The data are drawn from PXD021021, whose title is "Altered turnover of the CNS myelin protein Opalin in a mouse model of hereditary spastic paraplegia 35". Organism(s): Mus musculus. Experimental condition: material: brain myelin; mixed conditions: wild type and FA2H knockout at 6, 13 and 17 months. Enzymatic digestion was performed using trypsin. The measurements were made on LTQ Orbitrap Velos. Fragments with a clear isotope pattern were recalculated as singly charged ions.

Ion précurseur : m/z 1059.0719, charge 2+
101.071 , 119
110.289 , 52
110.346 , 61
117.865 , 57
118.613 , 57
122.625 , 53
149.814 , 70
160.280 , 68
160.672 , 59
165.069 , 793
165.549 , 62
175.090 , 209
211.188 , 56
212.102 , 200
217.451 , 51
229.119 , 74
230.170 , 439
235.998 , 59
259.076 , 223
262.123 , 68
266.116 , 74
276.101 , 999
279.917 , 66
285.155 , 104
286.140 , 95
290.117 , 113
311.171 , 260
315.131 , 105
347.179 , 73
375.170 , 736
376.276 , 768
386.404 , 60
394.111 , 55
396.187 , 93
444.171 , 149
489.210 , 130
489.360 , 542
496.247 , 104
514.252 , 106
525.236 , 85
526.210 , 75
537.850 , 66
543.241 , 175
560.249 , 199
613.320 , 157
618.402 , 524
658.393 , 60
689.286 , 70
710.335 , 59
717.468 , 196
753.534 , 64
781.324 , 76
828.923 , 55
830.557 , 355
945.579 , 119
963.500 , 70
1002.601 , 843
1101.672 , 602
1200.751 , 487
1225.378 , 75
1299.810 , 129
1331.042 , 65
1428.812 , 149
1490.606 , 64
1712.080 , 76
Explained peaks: 101.071 [immonium Q], 212.102 [b2-CH4SO+], 229.119 [internal-EV], 230.170 [whole tag], 259.076 [b2-NH3+], 276.101 [b2+], 285.155 [internal-VNA], 286.140 [internal-GDL], 311.171 [b3-CH4SO+], 315.131 [internal-NAE], 347.179 [a3+], 375.170 [b3+], 376.276 [y1+], 444.171 [internal-NAEE], 489.210 [b4+], 489.360 [y2+], 560.249 [b5+], 618.402 [y3+], 689.286 [b6+], 717.468 [y4+], 830.557 [y5+], 945.579 [y6+], 1002.601 [y7+], 1101.672 [y8+], 1200.751 [y9+], 1299.810 [y10+]
Likeliest peptide: M(ox)QVNAEEVVVGDLVEIK(tmt)
Probability: 0.99
Alternative assignments: none close
PTMs: oxidation on M1 and a TMT 6/10/11-plex tag on K17 | Chemical formula: C89[13C]4H158N21[15N]O31S | Calculated monoisotopic mass: 2116.1289 Da | Protein: Sodium/potassium-transporting ATPase subunit alpha-3 (Atp1a3, Q6PIC6) | Location: 168-184 | Neutral mass: 2116.129 Da | Residues the ladder does not order: M1-Q2